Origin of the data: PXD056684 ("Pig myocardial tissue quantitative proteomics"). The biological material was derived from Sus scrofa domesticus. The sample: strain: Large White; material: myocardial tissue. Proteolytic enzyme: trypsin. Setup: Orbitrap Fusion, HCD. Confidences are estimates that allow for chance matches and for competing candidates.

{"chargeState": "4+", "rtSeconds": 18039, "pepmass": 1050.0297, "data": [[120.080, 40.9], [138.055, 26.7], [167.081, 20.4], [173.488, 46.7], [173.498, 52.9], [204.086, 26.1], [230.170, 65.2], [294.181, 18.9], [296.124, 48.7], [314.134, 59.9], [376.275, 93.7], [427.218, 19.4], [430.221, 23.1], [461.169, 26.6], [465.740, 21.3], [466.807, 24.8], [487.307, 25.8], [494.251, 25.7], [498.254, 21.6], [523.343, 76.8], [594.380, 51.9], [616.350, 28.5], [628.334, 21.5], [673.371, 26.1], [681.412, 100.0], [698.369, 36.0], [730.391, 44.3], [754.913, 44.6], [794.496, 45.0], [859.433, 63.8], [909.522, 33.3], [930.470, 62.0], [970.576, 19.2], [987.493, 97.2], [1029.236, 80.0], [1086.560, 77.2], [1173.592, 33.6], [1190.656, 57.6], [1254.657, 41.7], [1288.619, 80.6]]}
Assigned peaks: y1 +K(+229.16) = 376.275; y2 +F = 523.343; y3 +A = 594.380; y4 +S = 681.412; y5 +L = 794.496; y6 +D = 909.522; y9 +PTM(+15.99) = 1254.657; b3 +(+229.16)-VSA = 487.307; b4 +E = 616.350; b5 +N = 730.391; b6 +E = 859.433; b7 +A = 930.470; b8 +G = 987.493; b9 +V = 1086.560; b10 +S = 1173.592; b11 +D = 1288.619; y9-CH4SO = 1190.656; int(PSE-H2O) = 296.124; int(PSE) = 314.134; int(PSEI) = 427.218; int(PTM(+15.99)D) = 461.169; int(PLTAD) = 498.254; immonium F = 120.080; cleaved tag = 230.170
What it could be:
* (+229.16)-VSAENEAGVSDPSEILGPLTADDAFVEPTM(+15.99)DLSAFK(+229.16), fairly high
Molecular formula: C178[13C]8H292N40[15N]2O65S; Precursor mass error: +3.2 ppm; Backbone bonds with an ion: 16 of 35; Neutral mass: 4196.090 Da; Order not fixed by the main ion series: V1-A3, P12-E27, P28-M30